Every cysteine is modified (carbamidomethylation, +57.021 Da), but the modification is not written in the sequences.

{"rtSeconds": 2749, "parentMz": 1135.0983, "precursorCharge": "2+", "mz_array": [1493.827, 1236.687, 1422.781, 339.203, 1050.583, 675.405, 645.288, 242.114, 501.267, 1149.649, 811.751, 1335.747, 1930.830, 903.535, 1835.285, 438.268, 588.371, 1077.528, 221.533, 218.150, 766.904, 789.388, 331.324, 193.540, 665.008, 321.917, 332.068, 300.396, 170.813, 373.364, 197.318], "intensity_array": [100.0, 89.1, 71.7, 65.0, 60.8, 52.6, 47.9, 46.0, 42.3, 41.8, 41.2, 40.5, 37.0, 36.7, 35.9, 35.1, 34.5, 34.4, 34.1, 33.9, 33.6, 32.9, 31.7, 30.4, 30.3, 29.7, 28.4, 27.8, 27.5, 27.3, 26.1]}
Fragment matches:
ion	m/z
y6	588.371
y7 +S	675.405
y10 +FDL	1050.583
y11 +V	1149.649
y12 +S	1236.687
y13 +V	1335.747
y14 +S	1422.781
y15 +A	1493.827
b3-H2O	242.114
b8-H2O	645.288
Rank 1: STASSAGTIASVSVFDLSSGALIK (prob. 90%)
Formula: C98H165N25O36; Share of listed intensity explained: 45%; Bonds covered: 8 of 23; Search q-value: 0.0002; Protein match: SMP-30/Gluconolaconase/LRE domain protein (Fjoh_3813, A5FD91); Protein's organism: Flavobacterium johnsoniae; Precursor neutral mass: 2268.182 Da; Order not fixed by the main ion series: S1-I9, F15-L17, S19-K24

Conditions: Sample species: Flavobacterium johnsoniae UW101. The sample: strain: UW101; extract: SDS-PAGE gel bands, trypsin digest. Digestion enzyme: trypsin. Spectrometer: Orbitrap Fusion Lumos.